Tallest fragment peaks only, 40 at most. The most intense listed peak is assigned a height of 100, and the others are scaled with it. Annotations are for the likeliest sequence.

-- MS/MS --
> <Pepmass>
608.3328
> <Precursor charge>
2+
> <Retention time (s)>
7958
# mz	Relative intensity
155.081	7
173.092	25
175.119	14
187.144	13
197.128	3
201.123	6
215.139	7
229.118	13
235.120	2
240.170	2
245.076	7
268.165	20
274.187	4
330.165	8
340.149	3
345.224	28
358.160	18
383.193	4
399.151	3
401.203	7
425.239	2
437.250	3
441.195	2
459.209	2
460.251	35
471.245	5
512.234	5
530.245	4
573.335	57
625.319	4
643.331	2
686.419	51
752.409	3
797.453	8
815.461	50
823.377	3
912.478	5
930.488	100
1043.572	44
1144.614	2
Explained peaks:
175.119 y1 +R
274.187 y2 +V
345.224 y3 +A
460.251 y4 +D
573.335 y5 +I
686.419 y6 +L
815.461 y7 +E
930.488 y8 +D
1043.572 y9 +L
1144.614 y10 +T
173.092 b2 +AT
401.203 b4 +LD
530.245 b5 +E
643.331 b6 +L
797.453 y7-H2O
912.478 y8-H2O
155.081 b2-H2O
268.165 b3-H2O
383.193 b4-H2O
512.234 b5-H2O
625.319 b6-H2O
187.144 internal TL-CO
197.128 internal TL-H2O
201.123 internal LD-CO
215.139 internal TL
229.118 internal LD
245.076 internal DE
330.165 internal TLD
340.149 internal LDE-H2O
358.160 internal LDE
459.209 internal TLDE
471.245 internal LDEL
Candidates, best first:
* ATLDELIDAVR (99%)
Calculated monoisotopic mass: 1214.6507 Da
Matched intensity: 96%
Backbone bonds with an ion: 10 of 10
Source protein: Peptidoglycan associated lipoprotein (pal, O67903)
Location: 117-127
Organism: Aquifex aeolicus
Stretches of unproven order: none

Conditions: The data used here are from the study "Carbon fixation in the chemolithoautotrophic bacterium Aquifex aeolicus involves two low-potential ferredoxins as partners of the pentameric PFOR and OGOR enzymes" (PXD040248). The sample was sourced from Aquifex aeolicus. Experimental condition: strain: VF5; material: cells; medium: SME mineral medium with thiosulfate under H2/CO2; time: late exponential phase; extract: total protein extract (5% SDS), S-Trap digestion. Protease: trypsin. Spectra were recorded on Q Exactive using HCD fragmentation.